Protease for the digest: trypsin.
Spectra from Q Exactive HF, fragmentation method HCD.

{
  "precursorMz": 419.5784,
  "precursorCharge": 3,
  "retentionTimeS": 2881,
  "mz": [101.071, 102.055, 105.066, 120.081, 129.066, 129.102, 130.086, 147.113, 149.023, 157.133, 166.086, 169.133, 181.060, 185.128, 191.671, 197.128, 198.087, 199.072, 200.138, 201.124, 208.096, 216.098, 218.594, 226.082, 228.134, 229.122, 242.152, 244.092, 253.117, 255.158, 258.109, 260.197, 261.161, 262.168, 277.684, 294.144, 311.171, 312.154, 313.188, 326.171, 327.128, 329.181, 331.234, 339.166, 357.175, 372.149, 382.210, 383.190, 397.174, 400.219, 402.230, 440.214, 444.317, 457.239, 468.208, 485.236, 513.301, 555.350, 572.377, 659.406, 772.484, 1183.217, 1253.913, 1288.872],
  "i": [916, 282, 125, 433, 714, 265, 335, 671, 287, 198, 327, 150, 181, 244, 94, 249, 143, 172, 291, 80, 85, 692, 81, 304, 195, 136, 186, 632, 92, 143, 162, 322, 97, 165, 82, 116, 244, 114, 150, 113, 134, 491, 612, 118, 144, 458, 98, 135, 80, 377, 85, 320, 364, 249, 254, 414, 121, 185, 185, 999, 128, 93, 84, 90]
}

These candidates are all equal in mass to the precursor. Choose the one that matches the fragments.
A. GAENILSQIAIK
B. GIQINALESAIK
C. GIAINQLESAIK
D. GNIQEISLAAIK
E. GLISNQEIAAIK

A, namely GAENILSQIAIK. Counting the matched b and y ions gives 11 for A, 3 for B, 4 for C, 3 for D and 3 for E.

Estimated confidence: 0.99
Interpreted peaks: 101.071 a2, 102.055 immonium E, 129.066 b2, 129.102 y1-H2O, 130.086 y1-NH3, 147.113 y1, 157.133 internal-IA-CO, 185.128 internal-IA, 198.087 internal-SQ-H2O, 200.138 internal-NI-CO, 201.124 internal-LS, 216.098 internal-SQ, 226.082 internal-EN-H2O, 228.134 internal-NI, 242.152 internal-QI, 244.092 internal-EN, 258.109 b3, 260.197 y2, 311.171 internal-LSQ-H2O, 313.188 internal-QIA, 329.181 internal-LSQ, 331.234 y3, 339.166 internal-ENI-H2O, 357.175 internal-ENI, 372.149 b4, 400.219 internal-SQIA, 444.317 y4, 457.239 a5, 468.208 b5-NH3, 485.236 b5, 555.350 y5-NH3, 572.377 y5, 659.406 y6, 772.484 y7